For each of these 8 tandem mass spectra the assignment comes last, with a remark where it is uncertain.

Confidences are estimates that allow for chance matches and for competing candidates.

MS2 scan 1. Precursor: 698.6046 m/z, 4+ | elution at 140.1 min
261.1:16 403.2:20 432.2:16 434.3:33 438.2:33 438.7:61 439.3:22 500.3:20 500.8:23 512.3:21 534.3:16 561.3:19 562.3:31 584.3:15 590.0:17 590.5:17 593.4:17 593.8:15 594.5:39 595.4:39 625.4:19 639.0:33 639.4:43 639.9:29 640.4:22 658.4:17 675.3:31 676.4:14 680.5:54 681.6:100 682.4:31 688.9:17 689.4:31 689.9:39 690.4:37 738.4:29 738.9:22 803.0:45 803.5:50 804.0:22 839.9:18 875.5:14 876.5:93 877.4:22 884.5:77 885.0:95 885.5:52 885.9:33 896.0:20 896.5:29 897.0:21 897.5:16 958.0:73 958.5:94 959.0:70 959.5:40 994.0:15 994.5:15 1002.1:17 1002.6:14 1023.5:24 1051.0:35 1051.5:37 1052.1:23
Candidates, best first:
#1 (itraq8)-EQQN(deam)AFYEILHLPNLNEEQR as its M+1 isotope: 0.75
#2 (itraq8)-EQQN(deam)AFYEILHLPN(deam)LNEEQR: 0.05
Peak annotations for the first candidate: 432.2: y3 | 434.3: b1 | 500.3: y8++ | 534.3: a2 | 561.3: y4 | 562.3: b2 | 625.4: y10++ | 639.4: y15+++ | 675.3: y5 | 676.4: y5 M+1 | 690.4: b3 | 738.4: y12++ | 803.0: y13++ | 839.9: b11++ | 876.5: b5 | 877.4: b5 M+1 | 884.5: y14++ | 896.5: b12++ | 958.0: y15++ | 1002.1: b14++ | 1023.5: b6 | 1051.0: y17++

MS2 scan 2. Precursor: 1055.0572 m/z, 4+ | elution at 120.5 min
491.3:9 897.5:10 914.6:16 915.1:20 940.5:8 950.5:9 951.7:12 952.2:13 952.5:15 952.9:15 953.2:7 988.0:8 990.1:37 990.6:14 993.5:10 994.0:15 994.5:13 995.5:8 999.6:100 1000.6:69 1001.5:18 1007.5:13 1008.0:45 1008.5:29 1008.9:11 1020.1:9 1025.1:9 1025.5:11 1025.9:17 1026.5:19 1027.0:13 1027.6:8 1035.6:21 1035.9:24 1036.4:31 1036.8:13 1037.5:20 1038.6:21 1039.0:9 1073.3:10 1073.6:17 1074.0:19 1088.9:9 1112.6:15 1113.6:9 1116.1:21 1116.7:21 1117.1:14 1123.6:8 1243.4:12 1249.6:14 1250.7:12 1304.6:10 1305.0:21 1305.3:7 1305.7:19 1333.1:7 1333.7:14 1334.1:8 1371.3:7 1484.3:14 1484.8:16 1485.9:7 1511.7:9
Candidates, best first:
#1 (itraq8)-ADN(deam)K(itraq8)FNK(itraq8)EQQNAFYEILHLPNLNEEQR as its M+1 isotope: 0.15
#2 (itraq8)-ADNK(itraq8)FNK(itraq8)EQQN(deam)AFYEILHLPNLNEEQ(deam)R: 0.10
#3 (itraq8)-ADNK(itraq8)FNK(itraq8)EQQN(deam)AFYEILHLPNLN(deam)EEQR: 0.05
#4 (itraq8)-ADNK(itraq8)FNK(itraq8)EQQN(deam)AFYEILHLPN(deam)LNEEQR: 0.05
Peak annotations for the first candidate: 491.3: b2 | 990.1: b17+++ | 993.5: y16++ | 999.6: y8 | 1000.6: y8 M+1 | 1035.9: b18+++ | 1038.6: b4 | 1073.6: b19+++ | 1112.6: y9 | 1113.6: y9 M+1 | 1116.1: b11++ | 1243.4: y20++ | 1249.6: y10 | 1250.7: y10 M+1 | 1305.7: b25+++ | 1371.3: b15++ | 1484.3: b17++

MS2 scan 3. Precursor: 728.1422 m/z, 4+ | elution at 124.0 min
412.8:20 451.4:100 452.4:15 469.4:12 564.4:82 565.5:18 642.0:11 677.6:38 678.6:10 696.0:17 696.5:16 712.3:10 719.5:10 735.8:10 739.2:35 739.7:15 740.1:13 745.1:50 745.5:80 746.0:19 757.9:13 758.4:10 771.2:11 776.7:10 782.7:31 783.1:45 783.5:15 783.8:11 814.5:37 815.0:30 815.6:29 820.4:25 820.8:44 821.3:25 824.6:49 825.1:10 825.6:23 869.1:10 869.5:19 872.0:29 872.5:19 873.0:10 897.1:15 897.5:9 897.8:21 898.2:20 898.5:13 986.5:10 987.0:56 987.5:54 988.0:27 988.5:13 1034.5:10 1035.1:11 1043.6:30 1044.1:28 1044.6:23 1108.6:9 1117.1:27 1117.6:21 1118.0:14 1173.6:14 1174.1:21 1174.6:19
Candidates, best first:
#1 (itraq8)-IITHPNFN(deam)GNTLDN(deam)DIM(ox)LIK(itraq8): 0.35
#2 (itraq8)-IITHPNFN(deam)GN(deam)TLDNDIM(ox)LIK(itraq8): 0.20
#3 (itraq8)-IITHPN(deam)FN(deam)GNTLDNDIM(ox)LIK(itraq8): 0.15
#4 (itraq8)-IITHPNFNGN(deam)TLDN(deam)DIM(ox)LIK(itraq8): 0.05
The fragments leave the site open.
Peak annotations for the first candidate: 451.4: y1 | 452.4: y1 M+1 | 564.4: y2 | 565.5: y2 M+1 | 677.6: y3 | 678.6: y3 M+1 | 757.9: b11++ | 814.5: b12++ | 824.6: y4 | 872.0: b13++ | 987.0: b15++ | 1043.6: b16++ | 1117.1: b17++ | 1173.6: b18++

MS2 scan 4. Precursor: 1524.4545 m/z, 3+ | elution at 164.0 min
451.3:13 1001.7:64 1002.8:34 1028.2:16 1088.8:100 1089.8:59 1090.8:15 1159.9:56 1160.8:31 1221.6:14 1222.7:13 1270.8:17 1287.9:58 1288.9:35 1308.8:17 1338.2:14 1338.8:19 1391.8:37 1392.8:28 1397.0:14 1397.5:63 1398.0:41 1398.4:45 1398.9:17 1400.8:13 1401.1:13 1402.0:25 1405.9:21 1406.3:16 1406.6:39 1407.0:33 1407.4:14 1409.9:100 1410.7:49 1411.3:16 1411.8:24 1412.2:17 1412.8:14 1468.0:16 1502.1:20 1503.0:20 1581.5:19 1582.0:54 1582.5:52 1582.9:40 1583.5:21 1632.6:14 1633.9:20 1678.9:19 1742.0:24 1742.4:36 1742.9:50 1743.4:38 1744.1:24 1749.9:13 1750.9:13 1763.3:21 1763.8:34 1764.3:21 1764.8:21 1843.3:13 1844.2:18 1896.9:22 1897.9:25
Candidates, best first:
#1 (itraq8)-SLLSTGDENSTPGDAFGEM(ox)VTSPLTQ(deam)LTLQASPLQIVK(itraq8): 0.60
#2 (itraq8)-SLLSTGDENSTPGDAFGEM(ox)VTSPLTQLTLQ(deam)ASPLQIVK(itraq8): 0.15
The fragments leave the site open.
Peak annotations for the first candidate: 451.3: y1 | 1001.7: y6 | 1002.8: y6 M+1 | 1028.2: y16++ | 1088.8: y7 | 1089.8: y7 M+1 | 1159.9: y8 | 1160.8: y8 M+1 | 1221.6: b9 | 1222.7: b9 M+1 | 1270.8: y9-NH3 | 1287.9: y9 | 1288.9: y9 M+1 | 1308.8: b10 | 1338.2: y22++ | 1391.8: b11-H2O | 1401.1: y10 | 1405.9: b25-H2O++ | 1409.9: b11 | 1410.7: b11 M+1 | 1412.2: y23++ | 1502.1: y11 | 1503.0: y11 M+1 | 1582.0: y27++ | 1632.6: y28++ | 1633.9: b29-H2O++ | 1678.9: b14 | 1742.4: b31++ | 1749.9: b15 | 1750.9: b15 M+1 | 1896.9: b16 | 1897.9: b16 M+1

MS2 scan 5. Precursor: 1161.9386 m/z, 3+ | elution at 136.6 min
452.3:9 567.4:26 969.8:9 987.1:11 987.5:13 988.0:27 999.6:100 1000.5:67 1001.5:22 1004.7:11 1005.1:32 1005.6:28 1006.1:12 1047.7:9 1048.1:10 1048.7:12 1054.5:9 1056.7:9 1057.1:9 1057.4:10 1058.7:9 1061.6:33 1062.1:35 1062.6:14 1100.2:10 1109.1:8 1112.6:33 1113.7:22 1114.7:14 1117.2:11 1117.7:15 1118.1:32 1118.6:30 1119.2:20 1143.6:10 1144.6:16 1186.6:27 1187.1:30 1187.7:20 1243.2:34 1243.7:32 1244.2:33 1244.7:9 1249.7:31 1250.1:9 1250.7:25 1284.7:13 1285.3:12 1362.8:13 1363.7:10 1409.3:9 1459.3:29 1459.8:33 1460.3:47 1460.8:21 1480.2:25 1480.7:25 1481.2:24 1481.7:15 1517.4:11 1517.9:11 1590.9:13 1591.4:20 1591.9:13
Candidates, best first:
#1 (itraq8)-FN(deam)K(itraq8)EQQNAFYEILHLPNLNEEQR: 0.40
#2 (itraq8)-FNK(itraq8)EQ(deam)QNAFYEILHLPNLNEEQR: 0.25
#3 (itraq8)-FNK(itraq8)EQQN(deam)AFYEILHLPNLNEEQR: 0.10
#4 (itraq8)-FNK(itraq8)EQQ(deam)NAFYEILHLPNLNEEQR: 0.10
The fragments leave the site open.
Peak annotations for the first candidate: 452.3: b1 | 567.4: b2 | 999.6: y8 | 1000.5: y8 M+1 | 1005.1: b11++ | 1061.6: b12++ or b21+++ | 1109.1: b13-H2O++ | 1112.6: y9 | 1113.7: y9 M+1 | 1118.1: b13++ | 1186.6: b14++ | 1243.2: y20++ or b15++ | 1249.7: y10 | 1362.8: y11 | 1363.7: y11 M+1 | 1459.3: y21++ | 1517.9: b20-H2O++ | 1591.4: b21++

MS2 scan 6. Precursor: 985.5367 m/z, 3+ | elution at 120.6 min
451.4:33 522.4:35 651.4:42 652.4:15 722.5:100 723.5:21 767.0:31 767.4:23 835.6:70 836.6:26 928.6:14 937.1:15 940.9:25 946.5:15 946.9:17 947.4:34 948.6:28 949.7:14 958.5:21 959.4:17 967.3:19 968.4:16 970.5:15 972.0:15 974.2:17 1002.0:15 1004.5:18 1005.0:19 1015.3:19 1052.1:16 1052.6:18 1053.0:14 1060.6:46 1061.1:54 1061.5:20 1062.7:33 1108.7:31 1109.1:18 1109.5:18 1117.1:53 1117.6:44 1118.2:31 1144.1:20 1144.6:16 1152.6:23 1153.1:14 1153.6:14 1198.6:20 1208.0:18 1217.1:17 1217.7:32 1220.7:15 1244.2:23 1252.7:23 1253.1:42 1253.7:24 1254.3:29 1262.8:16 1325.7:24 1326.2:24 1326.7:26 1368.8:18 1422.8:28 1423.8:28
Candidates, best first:
#1 NGFIQSLK(itraq8)DDPSQSANLLAEAK(itraq8): 0.90
Peak annotations: 451.4: y1 | 522.4: y2 | 651.4: y3 | 652.4: y3 M+1 | 722.5: y4 | 723.5: y4 M+1 | 767.0: y12++ | 835.6: y5 | 836.6: y5 M+1 | 947.4: b15++ | 948.6: y6 | 949.7: y6 M+1 | 1060.6: b17++ | 1062.7: y7 | 1117.1: b18++ | 1152.6: b19++ | 1217.1: b20++ | 1220.7: y9 | 1253.1: b21++ | 1422.8: b10 | 1423.8: b10 M+1

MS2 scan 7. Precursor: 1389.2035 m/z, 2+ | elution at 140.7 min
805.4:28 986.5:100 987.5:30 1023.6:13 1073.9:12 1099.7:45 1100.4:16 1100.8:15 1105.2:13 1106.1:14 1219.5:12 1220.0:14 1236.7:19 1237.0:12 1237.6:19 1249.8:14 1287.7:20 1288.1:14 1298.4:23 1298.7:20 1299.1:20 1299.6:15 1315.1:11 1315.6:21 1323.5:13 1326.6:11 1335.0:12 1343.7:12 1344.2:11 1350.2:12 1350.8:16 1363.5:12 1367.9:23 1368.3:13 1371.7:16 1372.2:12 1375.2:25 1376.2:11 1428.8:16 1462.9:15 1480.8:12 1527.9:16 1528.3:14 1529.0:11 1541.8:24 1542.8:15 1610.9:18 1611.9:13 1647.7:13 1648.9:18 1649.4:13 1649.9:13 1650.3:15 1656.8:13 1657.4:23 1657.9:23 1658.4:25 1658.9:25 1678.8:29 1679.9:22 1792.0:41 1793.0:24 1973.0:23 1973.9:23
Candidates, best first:
#1 (itraq8)-EQQN(deam)AFYEILHLPNLTEEQR: 0.60
#2 (itraq8)-EQ(deam)QNAFYEILHLPNLTEEQR: 0.15
#3 (itraq8)-EQQ(deam)NAFYEILHLPNLTEEQR: 0.15
The fragments leave the site open.
Peak annotations for the first candidate: 805.4: b4 | 986.5: y8 | 987.5: y8 M+1 | 1023.6: b6 | 1099.7: y9 | 1236.7: y10 | 1287.7: a8 | 1298.7: b8-NH3 | 1315.6: b8 | 1428.8: b9 | 1462.9: y12 | 1541.8: b10 | 1542.8: b10 M+1 | 1678.8: b11 | 1679.9: b11 M+1 | 1792.0: b12 | 1793.0: b12 M+1 | 1973.0: y16 | 1973.9: y16 M+1

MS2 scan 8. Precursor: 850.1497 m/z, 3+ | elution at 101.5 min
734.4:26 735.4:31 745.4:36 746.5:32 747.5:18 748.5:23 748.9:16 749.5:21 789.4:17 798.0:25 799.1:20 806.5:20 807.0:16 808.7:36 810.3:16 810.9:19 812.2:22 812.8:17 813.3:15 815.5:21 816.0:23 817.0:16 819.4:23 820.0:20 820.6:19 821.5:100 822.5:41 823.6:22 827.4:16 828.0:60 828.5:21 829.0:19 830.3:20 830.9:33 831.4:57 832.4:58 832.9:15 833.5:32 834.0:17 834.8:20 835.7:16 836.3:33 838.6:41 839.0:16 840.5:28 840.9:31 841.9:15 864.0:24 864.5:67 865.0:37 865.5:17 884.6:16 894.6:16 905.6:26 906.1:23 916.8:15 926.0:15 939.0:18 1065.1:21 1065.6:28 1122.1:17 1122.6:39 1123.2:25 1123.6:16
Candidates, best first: unknown

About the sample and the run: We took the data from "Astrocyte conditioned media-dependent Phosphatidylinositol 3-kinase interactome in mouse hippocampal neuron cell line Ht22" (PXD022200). Sample from Mus musculus. Light formalin crosslinking, p85 PI3K immunoprecipitation, urea denaturation, TCEP/4-vinylpyridine, trypsin digest, iTRAQ 8plex, pooled; C18 pH 2 cleanup plus high-pH RP fractions; 260-min nano-LC C18, Orbitrap Fusion SPS-MS3 reporter quantification. The sample: strain: Ht22; material: cells; extract: PI3K p85 immunoprecipitate; mixed channels: astrocyte conditioned media x3, cell-free media x3, blocking-peptide negative control. The protease used was trypsin. Note that the data were acquired on Orbitrap Fusion with CID fragmentation. Expect fragment mass errors of up to 0.5 m/z.